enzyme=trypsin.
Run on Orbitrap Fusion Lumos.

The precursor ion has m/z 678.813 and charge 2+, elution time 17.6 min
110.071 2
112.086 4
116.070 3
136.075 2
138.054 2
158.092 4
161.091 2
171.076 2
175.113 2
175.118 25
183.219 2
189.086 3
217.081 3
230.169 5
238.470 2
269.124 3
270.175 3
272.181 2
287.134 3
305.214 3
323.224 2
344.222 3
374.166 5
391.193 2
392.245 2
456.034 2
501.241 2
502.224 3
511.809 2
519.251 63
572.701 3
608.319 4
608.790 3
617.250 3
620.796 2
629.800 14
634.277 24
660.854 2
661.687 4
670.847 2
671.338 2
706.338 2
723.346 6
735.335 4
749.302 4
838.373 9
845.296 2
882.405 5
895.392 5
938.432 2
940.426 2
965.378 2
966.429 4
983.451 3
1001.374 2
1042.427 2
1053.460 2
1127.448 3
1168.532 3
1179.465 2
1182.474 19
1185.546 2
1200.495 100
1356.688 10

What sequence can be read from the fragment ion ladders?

Precursor m/z = 678.813, charge = 2+, neutral mass = 1355.611 Da.

Start at 19.018 (water plus a proton) and follow the y series from the C-terminus:
y1 175.118: +156.100 = R
y3 391.193: +216.075 = a gap (could be D + T, or E + S, in either order)
y ion 519.251: +128.058 = a gap (could be Q, or A + G, in either order)
y ion 634.277: +115.026 = D
y ion 749.302: +115.025 = D
y ion 965.378: +216.076 = a gap (could be D + T, or E + S, in either order)
Difference between MH+ and the last y ion: 391.24 = S with the terminal +304.21

b ladder as read from the N-terminus, with a proton (1.007) as the base:
b1 392.245: +391.238 = S with the terminal +304.21
b3 608.319: +216.074 = a gap (could be D + T, or E + S, in either order)
b4 723.346: +115.027 = D
b5 838.373: +115.027 = D
b6 895.392: +57.019 = G
b7 966.429: +71.037 = A
b8 1053.460: +87.031 = S
MH+ less water exceeds the last b ion by 285.15, corresponding to a gap (could be E + R, or V + W, in either order)

b 1053.460 plus y 175.118 differs from the neutral mass plus two protons by 129.05 = E

Sequence with mass gaps: (+304.21)-S{216.074}DDGASER.

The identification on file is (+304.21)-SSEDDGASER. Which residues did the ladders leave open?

The gap of 216.074 is SE, calculated 216.075.
Its calculated mass is 1355.613 Da, and the precursor gives 1355.611.

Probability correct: 99%
Peak labels: y(5) (519.251); y(1) (175.118); y(6) (634.277); b(5) (838.373); b(4) (723.346); y(3)-NH3 (374.166); b(6) (895.392); b(7) (966.429); y(7) (749.302); immonium R-NH3 (112.086); y(1)-NH3 (158.092); b(3) (608.319); y(2)-NH3 (287.134); SE-CO internal (189.086); y(5)-NH3 (502.224); whole tag (305.214); SE internal (217.081); y(6)-NH3 (617.250); y(3) (391.193); y(5)-H2O (501.241); y(9) (965.378); b(8) (1053.460); b(1) (392.245); a(7) (938.432)